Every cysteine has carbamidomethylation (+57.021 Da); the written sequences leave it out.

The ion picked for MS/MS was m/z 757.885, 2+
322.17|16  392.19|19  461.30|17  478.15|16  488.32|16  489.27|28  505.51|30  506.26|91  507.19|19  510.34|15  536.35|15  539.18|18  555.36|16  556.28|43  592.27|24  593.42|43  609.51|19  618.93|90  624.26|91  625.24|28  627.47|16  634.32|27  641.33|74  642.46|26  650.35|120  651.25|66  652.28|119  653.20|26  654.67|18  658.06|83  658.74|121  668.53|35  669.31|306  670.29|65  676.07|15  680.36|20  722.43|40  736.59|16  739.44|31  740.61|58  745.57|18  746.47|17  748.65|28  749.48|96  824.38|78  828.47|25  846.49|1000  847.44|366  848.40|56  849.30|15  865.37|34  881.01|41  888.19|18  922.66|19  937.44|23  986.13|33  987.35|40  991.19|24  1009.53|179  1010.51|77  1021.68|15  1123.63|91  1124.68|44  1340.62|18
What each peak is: y2+ +FR 322.17, y4+ +TL 536.35, y5+ +G 593.42, y6+ +G 650.35, y7+ +V 749.48, y8+ +P 846.49, y9+ +Y 1009.53, y9++ 505.51, y10+ +N 1123.63, y11++ +L 618.93, b4+ 506.26, b5+ +Y 669.31, b7+ +PV 865.37, y8-H2O+ 828.47, b4-NH3+ 489.27, b5-NH3+ 652.28, a5+ 641.33, b4+ 13C 507.19, b5-NH3+ 13C 653.20, b5+ 13C 670.29, y8+ 13C 847.44, y9+ 13C 1010.51, y10+ 13C 1124.68
Proposed sequence: YDLNYPVGGTLFR - confident
Theoretical neutral mass: 1513.7565 Da | Explained intensity: 69% | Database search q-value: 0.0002

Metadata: The specimen is from Ceratopteris richardii. Sample details: run type: fraction series; material: frond extract; extract: native extract, size exclusion chromatography. The protease used was trypsin. The peptides were measured on Orbitrap Fusion. Fragment m/z values are accurate only to about 0.5.